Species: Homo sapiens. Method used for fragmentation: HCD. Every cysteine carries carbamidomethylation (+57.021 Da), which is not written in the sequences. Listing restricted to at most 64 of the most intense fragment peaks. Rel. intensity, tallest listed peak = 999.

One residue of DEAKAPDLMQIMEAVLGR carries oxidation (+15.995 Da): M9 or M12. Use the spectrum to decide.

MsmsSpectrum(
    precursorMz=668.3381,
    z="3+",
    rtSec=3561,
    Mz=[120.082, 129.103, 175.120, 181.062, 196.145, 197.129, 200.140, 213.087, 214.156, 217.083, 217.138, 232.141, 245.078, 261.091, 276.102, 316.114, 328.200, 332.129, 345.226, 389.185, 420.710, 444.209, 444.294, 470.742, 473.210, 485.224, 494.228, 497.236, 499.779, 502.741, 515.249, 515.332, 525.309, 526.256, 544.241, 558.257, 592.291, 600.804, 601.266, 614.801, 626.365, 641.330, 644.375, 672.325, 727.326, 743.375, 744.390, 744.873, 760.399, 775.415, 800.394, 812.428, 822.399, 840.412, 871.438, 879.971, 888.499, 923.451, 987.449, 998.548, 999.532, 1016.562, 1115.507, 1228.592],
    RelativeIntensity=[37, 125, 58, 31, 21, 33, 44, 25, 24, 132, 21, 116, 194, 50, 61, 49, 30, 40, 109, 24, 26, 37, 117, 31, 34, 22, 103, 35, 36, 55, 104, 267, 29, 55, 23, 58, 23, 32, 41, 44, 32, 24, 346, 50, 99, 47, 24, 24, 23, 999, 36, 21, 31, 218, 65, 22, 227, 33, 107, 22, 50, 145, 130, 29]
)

The location is M9: DEAKAPDLM(ox)QIMEAVLGR. There is a fit between y7 at 775.415, y8 at 888.499 and y9 at 1016.562 and M9, and none between y7 at 775.415, y8 at 888.499 and y9 at 1016.562 and M12.

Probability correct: 99%
Explained peaks:
175.120  y1
232.141  y2
345.226  y3
444.294  y4
515.332  y5
644.375  y6
775.415  y7
888.499  y8
1016.562  y9
879.971  y16^2
245.078  b2
316.114  b3
444.209  b4
515.249  b5
727.326  b7
840.412  b8
420.710  b8^2
987.449  b9
494.228  b9^2
1115.507  b10
558.257  b10^2
1228.592  b11
614.801  b11^2
328.200  y3-NH3
626.365  y6-H2O
998.548  y9-H2O
999.532  y9-NH3
499.779  y9-H2O^2
497.236  b5-H2O
822.399  b8-H2O
923.451  b9-CH4SO
485.224  b9-H2O^2
217.083  a2
200.140  internal AK
213.087  internal PD
261.091  internal ME
276.102  internal M(ox)Q
332.129  internal MEA
389.185  internal LM(ox)Q
473.210  internal PDLM(ox)
601.266  internal PDLM(ox)Q